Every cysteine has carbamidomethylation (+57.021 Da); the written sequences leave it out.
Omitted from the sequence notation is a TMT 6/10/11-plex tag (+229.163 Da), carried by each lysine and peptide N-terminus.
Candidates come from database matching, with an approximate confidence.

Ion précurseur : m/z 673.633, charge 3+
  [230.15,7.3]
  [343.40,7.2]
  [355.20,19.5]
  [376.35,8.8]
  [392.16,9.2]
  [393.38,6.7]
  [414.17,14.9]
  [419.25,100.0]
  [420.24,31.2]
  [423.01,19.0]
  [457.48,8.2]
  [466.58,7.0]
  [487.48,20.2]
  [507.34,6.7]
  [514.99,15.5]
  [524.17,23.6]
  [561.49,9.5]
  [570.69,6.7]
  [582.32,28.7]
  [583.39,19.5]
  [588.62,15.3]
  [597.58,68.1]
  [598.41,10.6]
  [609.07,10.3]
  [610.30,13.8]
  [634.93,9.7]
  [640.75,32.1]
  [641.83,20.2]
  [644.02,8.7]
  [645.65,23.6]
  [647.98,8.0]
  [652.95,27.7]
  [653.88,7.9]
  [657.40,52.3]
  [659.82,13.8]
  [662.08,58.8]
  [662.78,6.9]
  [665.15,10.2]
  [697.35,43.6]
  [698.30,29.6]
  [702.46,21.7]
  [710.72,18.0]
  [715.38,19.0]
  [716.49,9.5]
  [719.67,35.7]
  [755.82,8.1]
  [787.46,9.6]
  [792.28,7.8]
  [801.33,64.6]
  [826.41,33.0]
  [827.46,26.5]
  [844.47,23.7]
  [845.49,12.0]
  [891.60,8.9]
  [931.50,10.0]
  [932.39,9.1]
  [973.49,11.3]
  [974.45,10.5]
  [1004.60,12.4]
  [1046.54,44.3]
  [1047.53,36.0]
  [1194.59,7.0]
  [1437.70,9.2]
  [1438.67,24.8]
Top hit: ALDGEESDFEDYPM[+15.9949]R (99%)
Formula: C83[13C]4H128N19[15N]O33S
Explained intensity: 58%
Backbone bonds with an ion: 8 of 14
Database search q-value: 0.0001
Source protein: Spindle and kinetochore-associated protein 3 (SKA3, Q8IX90)
Location: 28-42
Measured neutral mass: 2017.877 Da
Order not shown by the fragments: A1-E5, P13-R15
Ions assigned:
  [230.15,7.3] (unassigned)
  [343.40,7.2] (unassigned)
  [355.20,19.5] (unassigned)
  [376.35,8.8] (unassigned)
  [392.16,9.2] (unassigned)
  [393.38,6.7] (unassigned)
  [414.17,14.9] (unassigned)
  [419.25,100.0] (y3)
  [420.24,31.2] (y3 M+1)
  [423.01,19.0] (unassigned)
  [457.48,8.2] (b7-H2O(2+))
  [466.58,7.0] (b7(2+))
  [487.48,20.2] (y7(2+))
  [507.34,6.7] (unassigned)
  [514.99,15.5] (b8-H2O(2+))
  [524.17,23.6] (b8(2+))
  [561.49,9.5] (unassigned)
  [570.69,6.7] (unassigned)
  [582.32,28.7] (y4)
  [583.39,19.5] (unassigned)
  [588.62,15.3] (y9(2+) or b9-H2O(2+))
  [597.58,68.1] (b9(2+))
  [598.41,10.6] (unassigned)
  [609.07,10.3] (unassigned)
  [610.30,13.8] (unassigned)
  [634.93,9.7] (unassigned)
  [640.75,32.1] (unassigned)
  [641.83,20.2] (unassigned)
  [644.02,8.7] (y10-H2O(2+))
  [645.65,23.6] (unassigned)
  [647.98,8.0] (unassigned)
  [652.95,27.7] (y10(2+) or b10-H2O(2+))
  [653.88,7.9] (unassigned)
  [657.40,52.3] (unassigned)
  [659.82,13.8] (unassigned)
  [662.08,58.8] (b10(2+))
  [662.78,6.9] (unassigned)
  [665.15,10.2] (unassigned)
  [697.35,43.6] (y5)
  [698.30,29.6] (unassigned)
  [702.46,21.7] (unassigned)
  [710.72,18.0] (unassigned)
  [715.38,19.0] (b5)
  [716.49,9.5] (b5 M+1)
  [719.67,35.7] (b11(2+))
  [755.82,8.1] (unassigned)
  [787.46,9.6] (unassigned)
  [792.28,7.8] (unassigned)
  [801.33,64.6] (b12(2+))
  [826.41,33.0] (y6)
  [827.46,26.5] (unassigned)
  [844.47,23.7] (b6)
  [845.49,12.0] (b6 M+1)
  [891.60,8.9] (unassigned)
  [931.50,10.0] (b7)
  [932.39,9.1] (unassigned)
  [973.49,11.3] (y7)
  [974.45,10.5] (unassigned)
  [1004.60,12.4] (unassigned)
  [1046.54,44.3] (b8)
  [1047.53,36.0] (b8 M+1)
  [1194.59,7.0] (unassigned)
  [1437.70,9.2] (b11)
  [1438.67,24.8] (unassigned)

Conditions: The sample was sourced from Homo sapiens. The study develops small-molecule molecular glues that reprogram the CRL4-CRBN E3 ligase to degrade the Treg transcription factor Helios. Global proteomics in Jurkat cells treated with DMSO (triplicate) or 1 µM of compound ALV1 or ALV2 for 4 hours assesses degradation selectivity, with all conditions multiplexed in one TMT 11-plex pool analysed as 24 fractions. Experimental condition: run type: fraction series; strain: Jurkat; material: cells; health: T-cell acute lymphoblastic leukemia cell line; time: 4 hours; tmt channels: vehicle (DMSO) x3, ALV1 1 µM, ALV2 1 µM; fraction: 21. Proteolysis was carried out with trypsin. Acquisition: CID on Orbitrap Fusion Lumos. Fragment tolerance: 0.5 m/z.